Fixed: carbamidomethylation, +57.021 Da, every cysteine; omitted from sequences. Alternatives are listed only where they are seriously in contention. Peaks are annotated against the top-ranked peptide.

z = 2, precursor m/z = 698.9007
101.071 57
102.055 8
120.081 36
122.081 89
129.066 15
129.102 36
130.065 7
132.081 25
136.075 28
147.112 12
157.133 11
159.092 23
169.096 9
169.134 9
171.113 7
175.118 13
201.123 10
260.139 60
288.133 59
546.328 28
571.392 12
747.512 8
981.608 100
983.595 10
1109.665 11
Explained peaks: y1+ = 175.12, y5+ = 571.39, y9+ = 981.61, y10+ = 1109.67, b2+ = 288.13, y10-H2O++ = 546.33, a2+ = 260.14, internal PA = 169.10, internal AV = 171.11, imm(Q) = 101.07, imm(E) = 102.06, imm(W) = 159.09
Best match: TWQPAIEAVILR
Chance of being right: 90%
Theoretical neutral mass: 1395.7874 Da | Precursor mass error: -0.4 ppm | Intensity explained: 57% | Cleavages seen: 4 of 11 | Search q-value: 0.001 | Neutral mass: 1395.787 Da

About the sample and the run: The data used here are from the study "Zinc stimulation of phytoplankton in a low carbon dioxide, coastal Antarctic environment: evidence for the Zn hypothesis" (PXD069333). The sample: organism: marine phytoplankton community (marine metagenome); material: seawater particulate biomass on GFF filter; setting: coastal Antarctic surface ocean, shipboard incubation. The protease used was trypsin. Instrument of acquisition: Orbitrap Fusion.